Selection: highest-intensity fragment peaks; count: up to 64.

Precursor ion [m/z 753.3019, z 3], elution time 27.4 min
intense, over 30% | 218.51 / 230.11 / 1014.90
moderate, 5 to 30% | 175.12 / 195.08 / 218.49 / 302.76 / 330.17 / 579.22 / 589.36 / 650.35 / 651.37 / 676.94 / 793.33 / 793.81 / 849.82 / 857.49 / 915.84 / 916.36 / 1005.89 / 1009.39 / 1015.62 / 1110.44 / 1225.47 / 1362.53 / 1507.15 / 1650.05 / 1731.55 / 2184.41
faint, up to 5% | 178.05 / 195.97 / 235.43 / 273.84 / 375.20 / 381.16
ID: TQPTDESHHDTSEC[Carbamidomethyl]EEAER
Chance of being right: 99%
PTMs: carbamidomethylation on C14
Formula: C87H132N28O41S
Error: +0.6 ppm
Bonds covered: 10 of 18
Order taken from the database: T1-Q2, P3-T4, D5-E6, S7-H8, S12-E13, C14-E16, A17-E18
Interpreted peaks:
  175.12 y(1)
  230.11 b(2)
  375.20 y(3)
  676.94 y(17)+++
  793.33 y(6)
  793.81 y(13)++
  849.82 y(14)-NH3++
  915.84 y(15)++
  1005.89 y(17)-H2O++
  1009.39 y(8)
  1014.90 y(17)++
  1110.44 y(9)
  1225.47 y(10)
  1362.53 y(11)

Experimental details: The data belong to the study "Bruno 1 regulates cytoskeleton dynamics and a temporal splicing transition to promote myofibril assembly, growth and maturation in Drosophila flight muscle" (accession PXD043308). Organism(s): Drosophila melanogaster. Recorded for this sample: material: flight muscle. enzyme=trypsin. Setup: Q Exactive HF, HCD.